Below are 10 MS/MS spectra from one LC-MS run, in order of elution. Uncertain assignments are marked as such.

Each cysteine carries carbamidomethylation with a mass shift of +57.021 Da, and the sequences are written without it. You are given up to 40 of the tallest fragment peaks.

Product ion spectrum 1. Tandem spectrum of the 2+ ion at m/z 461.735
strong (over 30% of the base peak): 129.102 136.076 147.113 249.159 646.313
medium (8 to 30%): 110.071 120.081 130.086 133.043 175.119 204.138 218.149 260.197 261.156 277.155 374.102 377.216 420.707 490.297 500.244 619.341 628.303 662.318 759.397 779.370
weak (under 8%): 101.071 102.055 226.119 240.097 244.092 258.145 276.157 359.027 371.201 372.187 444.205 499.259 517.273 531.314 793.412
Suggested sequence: ENKQEFK
ID confidence: 70%
Alternative assignments: something else - 30%
Precursor neutral mass: 921.455 Da
Ions assigned: 101.071 imm. Q, 102.055 a(1), 120.081 imm. F, 129.102 y(1)-H2O, 130.086 y(1)-NH3, 147.113 y(1), 244.092 b(2), 277.155 y(2)-NH3, 372.187 b(3), 500.244 b(4), 793.412 y(6)

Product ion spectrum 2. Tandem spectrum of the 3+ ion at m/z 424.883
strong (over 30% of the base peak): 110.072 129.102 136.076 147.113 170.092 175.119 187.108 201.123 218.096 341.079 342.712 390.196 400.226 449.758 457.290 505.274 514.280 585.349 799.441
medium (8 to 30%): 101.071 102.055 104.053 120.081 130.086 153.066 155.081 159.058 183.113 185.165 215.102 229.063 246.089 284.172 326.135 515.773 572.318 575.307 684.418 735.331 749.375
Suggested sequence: none found
Precursor neutral mass: 1271.627 Da

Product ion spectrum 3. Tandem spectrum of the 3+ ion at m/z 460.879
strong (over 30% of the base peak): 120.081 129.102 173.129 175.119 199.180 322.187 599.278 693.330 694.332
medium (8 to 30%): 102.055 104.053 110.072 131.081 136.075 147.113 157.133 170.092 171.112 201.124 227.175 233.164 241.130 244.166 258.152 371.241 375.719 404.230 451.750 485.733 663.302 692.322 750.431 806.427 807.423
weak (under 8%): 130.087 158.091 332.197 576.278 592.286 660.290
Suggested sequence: not identified
Precursor neutral mass: 1379.615 Da

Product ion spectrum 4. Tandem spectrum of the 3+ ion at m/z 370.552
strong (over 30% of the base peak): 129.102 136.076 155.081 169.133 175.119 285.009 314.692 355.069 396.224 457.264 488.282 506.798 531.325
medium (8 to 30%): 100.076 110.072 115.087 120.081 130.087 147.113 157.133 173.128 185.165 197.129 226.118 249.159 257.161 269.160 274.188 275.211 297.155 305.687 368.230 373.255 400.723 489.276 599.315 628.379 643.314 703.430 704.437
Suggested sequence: PVLSTPRPSR
ID confidence: 75%
Alternative assignments: something else - 25%
Precursor neutral mass: 1108.634 Da
Ions assigned: 169.133 a(2), 175.119 y(1), 197.129 b(2), 400.723 y(7)^2, 457.264 y(8)^2, 506.798 y(9)^2

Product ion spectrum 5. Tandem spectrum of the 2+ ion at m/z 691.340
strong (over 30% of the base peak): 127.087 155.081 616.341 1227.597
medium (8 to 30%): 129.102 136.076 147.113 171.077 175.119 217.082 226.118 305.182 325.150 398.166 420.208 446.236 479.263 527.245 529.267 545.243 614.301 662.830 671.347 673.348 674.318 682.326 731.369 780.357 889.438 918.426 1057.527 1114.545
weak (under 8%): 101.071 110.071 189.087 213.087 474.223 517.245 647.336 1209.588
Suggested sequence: unknown
Precursor neutral mass: 1380.665 Da

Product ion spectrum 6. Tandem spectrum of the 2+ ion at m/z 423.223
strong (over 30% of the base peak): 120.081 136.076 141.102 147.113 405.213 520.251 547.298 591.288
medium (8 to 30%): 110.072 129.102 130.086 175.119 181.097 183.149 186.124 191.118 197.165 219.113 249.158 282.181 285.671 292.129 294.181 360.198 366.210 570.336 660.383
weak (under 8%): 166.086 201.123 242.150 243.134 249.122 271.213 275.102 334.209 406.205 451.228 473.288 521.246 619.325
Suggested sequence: not identified
Precursor neutral mass: 844.431 Da

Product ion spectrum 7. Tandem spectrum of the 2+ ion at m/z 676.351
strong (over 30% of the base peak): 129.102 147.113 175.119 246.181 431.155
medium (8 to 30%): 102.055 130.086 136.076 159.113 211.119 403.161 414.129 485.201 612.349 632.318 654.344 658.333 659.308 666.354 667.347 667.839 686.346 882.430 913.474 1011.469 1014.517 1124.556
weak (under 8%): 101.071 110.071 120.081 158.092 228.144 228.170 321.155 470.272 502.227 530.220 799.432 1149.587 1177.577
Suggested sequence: no reliable match
Precursor neutral mass: 1350.687 Da

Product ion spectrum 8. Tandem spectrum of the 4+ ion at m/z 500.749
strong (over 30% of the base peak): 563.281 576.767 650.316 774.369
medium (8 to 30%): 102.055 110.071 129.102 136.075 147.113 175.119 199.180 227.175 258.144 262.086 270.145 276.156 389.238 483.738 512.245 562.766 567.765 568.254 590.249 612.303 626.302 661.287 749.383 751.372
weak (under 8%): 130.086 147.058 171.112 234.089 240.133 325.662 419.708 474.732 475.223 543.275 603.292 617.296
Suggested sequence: unidentified
Precursor neutral mass: 1998.967 Da

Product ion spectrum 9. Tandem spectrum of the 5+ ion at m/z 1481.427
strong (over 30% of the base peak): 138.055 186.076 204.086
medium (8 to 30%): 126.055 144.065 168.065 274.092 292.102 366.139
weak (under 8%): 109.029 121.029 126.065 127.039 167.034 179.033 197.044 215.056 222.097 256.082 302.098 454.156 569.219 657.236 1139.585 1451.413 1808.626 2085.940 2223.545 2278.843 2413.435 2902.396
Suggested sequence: none found
Precursor neutral mass: 7402.099 Da

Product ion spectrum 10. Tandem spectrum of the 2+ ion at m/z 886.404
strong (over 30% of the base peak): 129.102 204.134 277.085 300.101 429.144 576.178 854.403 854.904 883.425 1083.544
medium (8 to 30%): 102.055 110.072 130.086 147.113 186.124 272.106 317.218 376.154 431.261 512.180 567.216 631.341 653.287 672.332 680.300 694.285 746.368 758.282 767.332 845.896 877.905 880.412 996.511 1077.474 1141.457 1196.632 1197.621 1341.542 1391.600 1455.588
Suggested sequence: no confident match
Precursor neutral mass: 1770.793 Da

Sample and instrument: Organism(s): Mus musculus. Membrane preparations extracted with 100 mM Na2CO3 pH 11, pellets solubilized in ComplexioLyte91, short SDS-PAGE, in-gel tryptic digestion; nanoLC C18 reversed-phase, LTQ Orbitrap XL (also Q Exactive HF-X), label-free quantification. Conditions of this sample: genotype: wild type; material: intestine; extract: integral membrane fraction (carbonate-extracted); time: adult. Peptides were produced with trypsin as the protease.